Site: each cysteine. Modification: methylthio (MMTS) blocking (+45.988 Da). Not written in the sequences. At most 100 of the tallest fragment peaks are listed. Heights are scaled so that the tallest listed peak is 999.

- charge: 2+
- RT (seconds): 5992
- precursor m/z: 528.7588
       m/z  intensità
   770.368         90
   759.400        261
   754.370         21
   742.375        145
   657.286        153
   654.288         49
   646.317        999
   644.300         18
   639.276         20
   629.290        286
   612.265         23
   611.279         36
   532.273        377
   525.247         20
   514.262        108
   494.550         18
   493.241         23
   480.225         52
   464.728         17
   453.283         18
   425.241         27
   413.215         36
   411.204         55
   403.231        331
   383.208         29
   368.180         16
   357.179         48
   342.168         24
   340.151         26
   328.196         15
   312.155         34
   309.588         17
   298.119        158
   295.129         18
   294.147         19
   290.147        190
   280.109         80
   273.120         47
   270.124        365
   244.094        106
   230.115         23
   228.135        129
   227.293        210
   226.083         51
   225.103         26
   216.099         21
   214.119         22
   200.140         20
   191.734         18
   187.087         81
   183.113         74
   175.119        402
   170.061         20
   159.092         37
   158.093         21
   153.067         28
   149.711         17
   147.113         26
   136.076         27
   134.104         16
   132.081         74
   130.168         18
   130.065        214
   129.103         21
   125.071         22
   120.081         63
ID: (pyro)-QWLNEIDR (prob. 0.99)
Elemental formula: C47H69N13O15; Theoretical neutral mass: 1055.5036 Da; Measured neutral mass: 1055.503 Da
Ions assigned:
  158.093 y1-NH3
  159.092 imm W
  175.119 y1
  200.140 internal LN-CO
  216.099 internal NE-CO
  226.083 internal NE-H2O
  228.135 internal LN
  244.094 internal NE
  270.124 a2
  273.120 y2-NH3
  280.109 b2-H2O
  290.147 y2
  298.119 b2
  357.179 internal LNE
  383.208 a3
  403.231 y3
  411.204 b3
  464.728 y7-NH3++
  514.262 y4-H2O
  525.247 b4
  532.273 y4
  629.290 y5-NH3
  646.317 y5
  654.288 b5
  742.375 y6-NH3
  759.400 y6

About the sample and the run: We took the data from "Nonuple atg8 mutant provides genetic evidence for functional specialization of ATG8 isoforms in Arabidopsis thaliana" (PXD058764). The sample material stems from Arabidopsis thaliana. Recorded for this sample: strain: Col-0; material: seedlings, 7-day-old; extract: streptavidin pull-down of biotinylated proteins, on-bead trypsin digest. The protease here was trypsin. Tandem mass spectra were obtained on Orbitrap Exploris 480 by means of HCD fragmentation.